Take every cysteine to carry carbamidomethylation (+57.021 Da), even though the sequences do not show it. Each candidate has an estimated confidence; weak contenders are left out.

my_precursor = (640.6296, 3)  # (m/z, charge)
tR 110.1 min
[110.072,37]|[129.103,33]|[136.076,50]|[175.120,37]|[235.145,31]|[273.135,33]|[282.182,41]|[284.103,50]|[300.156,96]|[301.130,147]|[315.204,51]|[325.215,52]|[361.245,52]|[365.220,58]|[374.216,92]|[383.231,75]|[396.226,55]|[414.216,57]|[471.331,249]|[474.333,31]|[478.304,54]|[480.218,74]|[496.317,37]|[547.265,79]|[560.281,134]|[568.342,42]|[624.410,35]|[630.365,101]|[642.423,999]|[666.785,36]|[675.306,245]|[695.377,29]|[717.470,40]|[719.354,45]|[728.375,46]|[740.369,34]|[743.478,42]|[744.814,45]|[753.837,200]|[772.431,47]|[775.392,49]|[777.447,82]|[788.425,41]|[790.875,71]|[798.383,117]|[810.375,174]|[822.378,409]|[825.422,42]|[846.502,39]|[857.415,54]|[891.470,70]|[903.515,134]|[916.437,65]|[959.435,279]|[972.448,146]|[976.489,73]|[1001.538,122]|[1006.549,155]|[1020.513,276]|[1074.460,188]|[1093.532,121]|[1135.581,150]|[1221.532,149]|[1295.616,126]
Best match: YHLGVEFDHFDADAQR - 99%
Modified residues: none
Error: +3.7 ppm
Explained intensity: 34%
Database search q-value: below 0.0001
Matched peaks:
y7	822.38
y8	959.44
y6	675.31
y13 2+	753.84
y9	1074.46
y14 2+	810.38
y10	1221.53
b2	301.13
y5	560.28
y3	374.22
y8 2+	480.22
b3	414.22
immonium Y	136.08
immonium H	110.07
y1	175.12
y11-H2O 2+	666.79
a2	273.14

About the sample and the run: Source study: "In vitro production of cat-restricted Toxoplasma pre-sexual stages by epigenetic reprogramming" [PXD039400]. Organisms in this study: Homo sapiens and Toxoplasma gondii RH. Sample details: strain: RH AP2XII-1 mAID / AP2XI-2 mAID; material: infected human foreskin fibroblast cells; genotype: AP2XII-1 and AP2XI-2 conditional double knockdown (auxin-inducible degron); treatment: indole-3-acetic acid (AP2 depletion); time: 48 h; medium: DMEM with 10% fetal bovine serum. Proteolysis was carried out with trypsin. Spectra from Q Exactive HF.